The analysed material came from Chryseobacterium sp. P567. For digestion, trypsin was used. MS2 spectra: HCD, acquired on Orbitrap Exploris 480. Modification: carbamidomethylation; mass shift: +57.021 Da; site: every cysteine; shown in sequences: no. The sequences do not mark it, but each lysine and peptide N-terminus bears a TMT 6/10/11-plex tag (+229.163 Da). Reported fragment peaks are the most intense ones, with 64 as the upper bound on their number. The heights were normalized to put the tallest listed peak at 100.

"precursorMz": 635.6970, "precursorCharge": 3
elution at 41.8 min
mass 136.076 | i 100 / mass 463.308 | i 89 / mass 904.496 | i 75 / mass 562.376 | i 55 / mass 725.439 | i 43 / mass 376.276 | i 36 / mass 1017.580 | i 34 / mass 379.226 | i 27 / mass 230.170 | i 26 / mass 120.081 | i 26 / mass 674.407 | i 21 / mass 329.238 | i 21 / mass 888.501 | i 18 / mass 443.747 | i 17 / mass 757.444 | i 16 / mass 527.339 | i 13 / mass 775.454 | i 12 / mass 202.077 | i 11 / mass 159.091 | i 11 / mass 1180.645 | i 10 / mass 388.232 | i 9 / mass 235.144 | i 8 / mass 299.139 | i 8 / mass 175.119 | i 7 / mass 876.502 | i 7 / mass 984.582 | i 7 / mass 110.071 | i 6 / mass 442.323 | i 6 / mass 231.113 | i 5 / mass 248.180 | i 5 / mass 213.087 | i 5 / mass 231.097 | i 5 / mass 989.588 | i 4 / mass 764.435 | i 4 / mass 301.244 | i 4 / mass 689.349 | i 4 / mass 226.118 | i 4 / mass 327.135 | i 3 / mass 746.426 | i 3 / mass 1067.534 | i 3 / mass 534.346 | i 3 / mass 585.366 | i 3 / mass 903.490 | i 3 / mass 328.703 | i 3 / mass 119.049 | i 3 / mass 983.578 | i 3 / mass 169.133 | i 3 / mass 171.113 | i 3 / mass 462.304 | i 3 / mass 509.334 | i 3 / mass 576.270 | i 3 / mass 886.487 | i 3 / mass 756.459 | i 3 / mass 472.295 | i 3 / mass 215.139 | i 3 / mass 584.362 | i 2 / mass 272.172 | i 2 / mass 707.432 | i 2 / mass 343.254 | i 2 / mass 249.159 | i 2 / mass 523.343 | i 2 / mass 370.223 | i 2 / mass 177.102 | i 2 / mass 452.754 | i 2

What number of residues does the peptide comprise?
12 residues in total.

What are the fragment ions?
* 376.276 = y1+ +K
* 463.308 = y2+ +S
* 562.376 = y3+ +V
* 725.439 = y4+ +Y
* 888.501 = y5+ +Y
* 329.238 = b1+ +V
* 527.339 = b3+ +PT
* 674.407 = b4+ +F
* 775.454 = b5+ +T
* 904.496 = b6+ +E
* 1017.580 = b7+ +L
* 1180.645 = b8+ +Y
* 707.432 = y4-H2O+
* 983.578 = y6-H2O+
* 757.444 = b5-H2O+
* 886.487 = b6-H2O+
* 301.244 = a1+
* 876.502 = a6+
* 989.588 = a7+
* 213.087 = internal TE-H2O
* 231.097 = internal TE
* 299.139 = internal YY-CO
* 327.135 = internal YY
* 576.270 = internal PTFTE
* 689.349 = internal PTFTEL
* 120.081 = F immonium
* 136.076 = Y immonium
* 230.170 = whole tag

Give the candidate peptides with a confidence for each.
VPTFTELYYVSK
Est. probability: 99%

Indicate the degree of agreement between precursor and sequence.
Calculated m/z: 635.6973; error: -0.5 ppm.

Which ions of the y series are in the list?
y1, y2, y3, y4 and y5.

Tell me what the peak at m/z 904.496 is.
m/z 904.496, ion b6+, the first 6 residues (VPTFTE), charge 1+.